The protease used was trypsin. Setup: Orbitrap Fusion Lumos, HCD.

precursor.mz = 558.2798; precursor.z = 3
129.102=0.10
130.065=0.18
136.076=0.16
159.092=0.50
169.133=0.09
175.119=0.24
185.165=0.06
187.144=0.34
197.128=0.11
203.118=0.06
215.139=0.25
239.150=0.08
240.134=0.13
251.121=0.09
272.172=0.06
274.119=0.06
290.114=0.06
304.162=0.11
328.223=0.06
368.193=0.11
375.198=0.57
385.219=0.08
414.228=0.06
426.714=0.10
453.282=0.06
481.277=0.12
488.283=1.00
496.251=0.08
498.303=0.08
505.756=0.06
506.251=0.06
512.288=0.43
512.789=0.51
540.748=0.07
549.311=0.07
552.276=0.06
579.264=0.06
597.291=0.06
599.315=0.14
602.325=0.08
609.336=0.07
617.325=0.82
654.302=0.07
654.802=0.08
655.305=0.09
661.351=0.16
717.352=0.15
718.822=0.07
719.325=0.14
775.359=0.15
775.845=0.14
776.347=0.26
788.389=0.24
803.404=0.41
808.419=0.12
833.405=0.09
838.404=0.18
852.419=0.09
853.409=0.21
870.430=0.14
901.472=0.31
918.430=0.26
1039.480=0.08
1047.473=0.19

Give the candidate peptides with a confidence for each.
QKQIQEDWELAER (confidence 0.99)

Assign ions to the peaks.
y4 488.283, y5 617.325, y3 375.198, immonium W 159.092, y6 803.404, y7 918.430, y1 175.119, b7-NH3 853.409, y8 1047.473, y5-H2O 599.315, b7 870.430, b2-NH3 240.134, b4-NH3 481.277, y2 304.162, b3-NH3 368.193, b7-H2O++ 426.714, b7-H2O 852.419, b8-NH3 1039.480, b3 385.219, b4 498.303, b2-H2O 239.150, b5-NH3 609.336, p-H2O+++ 552.276, y9-H2O++ 579.264

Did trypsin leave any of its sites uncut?
Missed cleavages: 1; C-terminal to K2.